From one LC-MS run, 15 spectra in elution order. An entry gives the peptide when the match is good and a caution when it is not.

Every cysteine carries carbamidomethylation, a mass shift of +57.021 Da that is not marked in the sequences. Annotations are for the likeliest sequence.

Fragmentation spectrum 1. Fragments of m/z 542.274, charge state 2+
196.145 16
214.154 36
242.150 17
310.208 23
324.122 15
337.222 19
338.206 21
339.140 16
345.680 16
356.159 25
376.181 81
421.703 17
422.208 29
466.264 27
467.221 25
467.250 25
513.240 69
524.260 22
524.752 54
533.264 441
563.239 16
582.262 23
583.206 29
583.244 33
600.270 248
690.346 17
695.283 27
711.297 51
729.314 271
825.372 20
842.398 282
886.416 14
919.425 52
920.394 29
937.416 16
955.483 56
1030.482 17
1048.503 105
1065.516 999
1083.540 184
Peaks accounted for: none
Likeliest peptide: not identified

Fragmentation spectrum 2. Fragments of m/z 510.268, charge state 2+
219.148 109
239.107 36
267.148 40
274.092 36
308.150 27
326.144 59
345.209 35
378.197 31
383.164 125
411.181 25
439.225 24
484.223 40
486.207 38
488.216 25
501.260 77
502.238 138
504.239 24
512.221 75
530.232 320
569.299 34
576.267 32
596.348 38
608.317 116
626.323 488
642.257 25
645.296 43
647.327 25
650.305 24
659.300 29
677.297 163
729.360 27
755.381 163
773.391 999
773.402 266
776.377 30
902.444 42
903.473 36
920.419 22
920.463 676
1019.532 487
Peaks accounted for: none
Likeliest peptide: none found

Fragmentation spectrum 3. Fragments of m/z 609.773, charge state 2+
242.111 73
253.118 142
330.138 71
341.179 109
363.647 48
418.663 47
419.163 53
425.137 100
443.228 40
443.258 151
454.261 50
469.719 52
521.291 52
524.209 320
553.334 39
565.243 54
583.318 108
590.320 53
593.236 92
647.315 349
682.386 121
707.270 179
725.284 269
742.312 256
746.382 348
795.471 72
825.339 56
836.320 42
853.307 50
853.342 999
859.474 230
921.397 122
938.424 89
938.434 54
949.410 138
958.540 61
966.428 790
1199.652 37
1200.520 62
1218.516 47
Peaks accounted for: none
Likeliest peptide: no reliable match

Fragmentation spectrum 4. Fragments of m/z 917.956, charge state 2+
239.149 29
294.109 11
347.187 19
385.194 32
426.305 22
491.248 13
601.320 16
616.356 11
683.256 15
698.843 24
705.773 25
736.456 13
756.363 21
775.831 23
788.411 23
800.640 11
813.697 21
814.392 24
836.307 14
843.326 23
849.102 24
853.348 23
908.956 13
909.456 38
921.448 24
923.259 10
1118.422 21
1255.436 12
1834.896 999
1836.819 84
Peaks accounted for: none
Likeliest peptide: unknown

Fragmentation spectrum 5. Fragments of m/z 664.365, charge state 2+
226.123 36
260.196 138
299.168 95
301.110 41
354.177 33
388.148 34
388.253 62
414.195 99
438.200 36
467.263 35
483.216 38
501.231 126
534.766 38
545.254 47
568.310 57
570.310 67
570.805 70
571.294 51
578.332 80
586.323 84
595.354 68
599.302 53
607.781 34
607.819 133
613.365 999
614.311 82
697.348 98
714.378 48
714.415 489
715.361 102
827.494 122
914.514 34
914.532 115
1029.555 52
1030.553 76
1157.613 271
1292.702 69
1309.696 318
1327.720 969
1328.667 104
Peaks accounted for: none
Likeliest peptide: no reliable match

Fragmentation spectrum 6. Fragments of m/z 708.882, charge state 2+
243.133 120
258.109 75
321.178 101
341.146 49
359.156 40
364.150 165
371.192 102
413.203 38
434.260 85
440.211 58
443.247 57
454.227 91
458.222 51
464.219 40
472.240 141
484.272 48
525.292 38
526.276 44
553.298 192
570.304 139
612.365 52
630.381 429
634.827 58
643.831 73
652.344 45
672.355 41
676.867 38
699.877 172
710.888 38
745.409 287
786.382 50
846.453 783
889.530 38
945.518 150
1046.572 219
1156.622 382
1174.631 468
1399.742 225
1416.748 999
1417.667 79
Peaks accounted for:
258.11  b2
359.16  b3
472.24  b4
672.36  b6
1156.62  b10
341.15  b3-H2O
454.23  b4-H2O
570.30  b10-NH3^2
699.88  parent-H2O^2
Likeliest peptide: QETILSDKQLNK, 0.70

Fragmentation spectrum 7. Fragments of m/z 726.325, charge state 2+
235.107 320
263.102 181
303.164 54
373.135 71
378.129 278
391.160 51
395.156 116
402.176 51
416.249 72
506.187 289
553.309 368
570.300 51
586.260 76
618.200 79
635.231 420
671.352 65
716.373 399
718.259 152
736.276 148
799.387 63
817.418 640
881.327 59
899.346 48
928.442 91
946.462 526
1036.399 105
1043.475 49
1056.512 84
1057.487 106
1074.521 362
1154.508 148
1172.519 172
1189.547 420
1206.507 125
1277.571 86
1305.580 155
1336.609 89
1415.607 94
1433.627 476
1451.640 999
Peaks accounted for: none
Likeliest peptide: no confident match

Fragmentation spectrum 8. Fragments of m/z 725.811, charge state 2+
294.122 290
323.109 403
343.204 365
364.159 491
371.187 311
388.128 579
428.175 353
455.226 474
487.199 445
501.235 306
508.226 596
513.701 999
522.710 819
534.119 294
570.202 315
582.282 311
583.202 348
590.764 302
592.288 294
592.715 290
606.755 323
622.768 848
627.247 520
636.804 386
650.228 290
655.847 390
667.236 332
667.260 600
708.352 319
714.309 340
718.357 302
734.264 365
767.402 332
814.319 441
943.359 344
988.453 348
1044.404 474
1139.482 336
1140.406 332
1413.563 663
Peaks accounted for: none
Likeliest peptide: unknown

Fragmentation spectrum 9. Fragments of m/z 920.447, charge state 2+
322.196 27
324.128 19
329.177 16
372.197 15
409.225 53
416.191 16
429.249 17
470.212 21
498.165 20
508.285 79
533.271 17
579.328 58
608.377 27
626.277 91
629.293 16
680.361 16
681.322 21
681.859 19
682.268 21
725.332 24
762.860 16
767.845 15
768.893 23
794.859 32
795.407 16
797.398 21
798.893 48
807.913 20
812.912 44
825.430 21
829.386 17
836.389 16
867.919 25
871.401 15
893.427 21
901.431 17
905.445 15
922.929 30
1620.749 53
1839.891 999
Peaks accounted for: none
Likeliest peptide: no reliable match

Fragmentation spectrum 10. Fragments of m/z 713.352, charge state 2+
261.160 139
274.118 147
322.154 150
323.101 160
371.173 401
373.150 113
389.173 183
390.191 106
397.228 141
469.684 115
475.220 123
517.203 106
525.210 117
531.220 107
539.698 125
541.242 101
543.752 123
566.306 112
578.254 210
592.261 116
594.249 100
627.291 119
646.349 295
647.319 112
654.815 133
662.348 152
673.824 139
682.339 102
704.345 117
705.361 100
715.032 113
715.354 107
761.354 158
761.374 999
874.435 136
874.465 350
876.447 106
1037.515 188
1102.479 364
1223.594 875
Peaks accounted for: none
Likeliest peptide: unknown

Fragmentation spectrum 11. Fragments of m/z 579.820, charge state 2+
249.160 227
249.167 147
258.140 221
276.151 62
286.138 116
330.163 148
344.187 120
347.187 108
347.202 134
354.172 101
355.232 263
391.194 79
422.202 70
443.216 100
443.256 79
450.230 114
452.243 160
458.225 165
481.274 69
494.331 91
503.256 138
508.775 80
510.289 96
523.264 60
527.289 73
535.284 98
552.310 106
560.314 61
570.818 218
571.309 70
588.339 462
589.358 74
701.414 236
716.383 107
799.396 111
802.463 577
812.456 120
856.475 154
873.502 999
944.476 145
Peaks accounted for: none
Likeliest peptide: not identified

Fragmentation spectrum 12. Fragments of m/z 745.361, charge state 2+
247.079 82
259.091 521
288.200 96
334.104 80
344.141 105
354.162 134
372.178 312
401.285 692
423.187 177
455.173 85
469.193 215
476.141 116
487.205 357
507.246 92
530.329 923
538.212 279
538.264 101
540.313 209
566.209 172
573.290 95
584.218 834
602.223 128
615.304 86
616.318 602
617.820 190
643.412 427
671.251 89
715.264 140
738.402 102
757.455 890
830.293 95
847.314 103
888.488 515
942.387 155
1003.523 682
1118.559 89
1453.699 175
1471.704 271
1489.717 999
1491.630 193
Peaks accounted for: none
Likeliest peptide: unassigned

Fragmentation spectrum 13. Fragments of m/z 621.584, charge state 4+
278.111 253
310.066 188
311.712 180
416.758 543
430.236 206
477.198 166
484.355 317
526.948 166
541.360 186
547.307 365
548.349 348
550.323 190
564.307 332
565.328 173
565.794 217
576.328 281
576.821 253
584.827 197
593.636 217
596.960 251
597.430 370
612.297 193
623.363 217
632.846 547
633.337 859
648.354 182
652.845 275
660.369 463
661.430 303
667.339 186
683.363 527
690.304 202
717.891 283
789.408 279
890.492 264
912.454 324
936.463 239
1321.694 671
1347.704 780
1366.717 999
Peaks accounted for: none
Likeliest peptide: unknown

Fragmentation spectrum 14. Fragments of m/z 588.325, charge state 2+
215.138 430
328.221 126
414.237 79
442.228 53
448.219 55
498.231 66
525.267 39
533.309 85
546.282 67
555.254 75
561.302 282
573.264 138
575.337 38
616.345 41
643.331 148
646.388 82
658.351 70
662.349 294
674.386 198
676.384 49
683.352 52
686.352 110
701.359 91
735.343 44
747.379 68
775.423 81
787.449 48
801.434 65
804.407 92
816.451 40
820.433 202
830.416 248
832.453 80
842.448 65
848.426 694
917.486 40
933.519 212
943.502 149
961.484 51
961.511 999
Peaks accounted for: none
Likeliest peptide: none found

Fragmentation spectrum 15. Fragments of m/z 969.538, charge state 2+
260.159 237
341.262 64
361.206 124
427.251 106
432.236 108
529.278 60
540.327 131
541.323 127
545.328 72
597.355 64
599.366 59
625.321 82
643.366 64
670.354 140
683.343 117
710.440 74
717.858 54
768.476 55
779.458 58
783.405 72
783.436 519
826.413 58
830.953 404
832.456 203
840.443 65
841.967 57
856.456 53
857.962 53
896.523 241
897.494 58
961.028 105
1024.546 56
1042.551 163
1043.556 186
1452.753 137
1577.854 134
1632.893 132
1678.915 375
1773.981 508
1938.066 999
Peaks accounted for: none
Likeliest peptide: unidentified

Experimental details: The sample was obtained from Saccharomyces cerevisiae. Label-free proteomics of vacuoles isolated from wild-type and vps35Δ (retromer-deficient) Saccharomyces cerevisiae BY4741 cells harvested at stationary phase. The aim is to identify retromer cargoes that accumulate on vacuoles when retromer fails and that promote vacuolar membrane curvature linked to lipid droplet degradation. Vacuoles isolated from stationary-phase yeast cells; label-free LC-MS/MS acquired on Orbitrap Eclipse and timsTOF Pro for cross-validation. Sample details: strain: BY4741; material: isolated vacuoles; genotype: wild type; time: stationary phase. Peptides were generated by digestion with trypsin.